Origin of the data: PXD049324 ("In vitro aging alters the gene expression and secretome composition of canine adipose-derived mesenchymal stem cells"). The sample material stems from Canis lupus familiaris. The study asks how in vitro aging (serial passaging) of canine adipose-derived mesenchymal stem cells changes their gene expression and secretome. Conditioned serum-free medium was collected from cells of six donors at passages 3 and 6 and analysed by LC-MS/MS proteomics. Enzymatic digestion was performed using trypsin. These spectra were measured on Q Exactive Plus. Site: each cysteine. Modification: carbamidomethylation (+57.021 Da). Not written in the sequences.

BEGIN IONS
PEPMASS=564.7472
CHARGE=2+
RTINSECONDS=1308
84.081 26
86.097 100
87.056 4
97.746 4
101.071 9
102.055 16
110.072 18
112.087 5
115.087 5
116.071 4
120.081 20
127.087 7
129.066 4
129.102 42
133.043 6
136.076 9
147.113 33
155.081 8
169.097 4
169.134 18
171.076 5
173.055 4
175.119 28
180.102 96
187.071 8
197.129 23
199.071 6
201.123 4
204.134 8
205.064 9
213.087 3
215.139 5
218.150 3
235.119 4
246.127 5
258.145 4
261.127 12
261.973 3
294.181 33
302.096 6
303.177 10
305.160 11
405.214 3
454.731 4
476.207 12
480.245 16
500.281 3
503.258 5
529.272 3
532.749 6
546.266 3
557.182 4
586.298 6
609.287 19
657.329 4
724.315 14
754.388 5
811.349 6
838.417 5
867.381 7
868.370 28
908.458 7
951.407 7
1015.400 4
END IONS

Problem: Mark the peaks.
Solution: 147.113 [y1] | 294.181 [y2] | 480.245 [y4] | 609.287 [y5] | 724.315 [y6] | 811.349 [y7] | 868.370 [y8] | 1015.400 [y9] | 261.127 [b2] | 129.102 [y1-H2O] | 405.214 [y3-H2O] | 951.407 [y9-CH4SO] | 197.129 [b2-CH4SO] | 532.749 [precursor-CH4SO 2+] | 302.096 [int(N[+0.9840]EG)] | 84.081 [K-NH3 immonium] | 86.097 [L/I immonium] | 102.055 [E immonium] | 120.081 [F immonium]

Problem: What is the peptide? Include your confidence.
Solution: LM[+15.9949]GSN[+0.9840]EGEFK (confidence 99%)